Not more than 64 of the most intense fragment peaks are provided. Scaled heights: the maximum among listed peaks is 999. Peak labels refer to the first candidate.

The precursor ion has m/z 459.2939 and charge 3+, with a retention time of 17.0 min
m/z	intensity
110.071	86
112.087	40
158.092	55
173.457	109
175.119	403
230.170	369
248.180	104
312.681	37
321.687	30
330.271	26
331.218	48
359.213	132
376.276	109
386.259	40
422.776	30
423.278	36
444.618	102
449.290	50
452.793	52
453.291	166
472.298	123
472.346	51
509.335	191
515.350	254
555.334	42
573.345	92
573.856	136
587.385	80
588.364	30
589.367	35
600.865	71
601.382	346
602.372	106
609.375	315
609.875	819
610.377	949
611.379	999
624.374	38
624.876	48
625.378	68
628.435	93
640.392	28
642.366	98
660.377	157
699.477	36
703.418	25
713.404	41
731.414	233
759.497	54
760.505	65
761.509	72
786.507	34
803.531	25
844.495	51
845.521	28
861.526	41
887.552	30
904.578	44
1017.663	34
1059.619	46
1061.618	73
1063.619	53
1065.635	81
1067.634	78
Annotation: 175.119 -> y1, 803.531 -> y5, 904.578 -> y6, 452.793 -> y6^2+, 1017.663 -> y7, 509.335 -> y7^2+, 359.213 -> b1, 472.298 -> b2, 573.345 -> b3, 660.377 -> b4, 731.414 -> b5, 844.495 -> b6, 601.382 -> b7^2+, 158.092 -> y1-NH3, 515.350 -> y2-NH3, 628.435 -> y3-NH3, 699.477 -> y4-NH3, 786.507 -> y5-NH3, 887.552 -> y6-NH3, 555.334 -> b3-H2O, 642.366 -> b4-H2O, 713.404 -> b5-H2O, 331.218 -> a1, 703.418 -> a5, 453.291 -> precursor-H2O^3+, 112.087 -> immonium R-NH3, 230.170 -> whole tag
Peptide matches:
- [+229.1629]-EITSAIK[+229.1629]R (prob. 99%)
Formula: C55[13C]8H112N14[15N]2O17
Calculated mass: 1374.8600 Da
Matched intensity: 39%
Bonds covered: 7 of 7
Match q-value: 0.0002
Neutral mass: 1374.860 Da

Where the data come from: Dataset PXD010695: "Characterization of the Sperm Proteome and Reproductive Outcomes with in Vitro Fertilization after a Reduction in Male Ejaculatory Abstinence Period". The sample comes from Homo sapiens. Sample details: material: sperm from semen; clinical group: normal. For digestion, trypsin was used. Instrument = Orbitrap Fusion; fragmentation = HCD.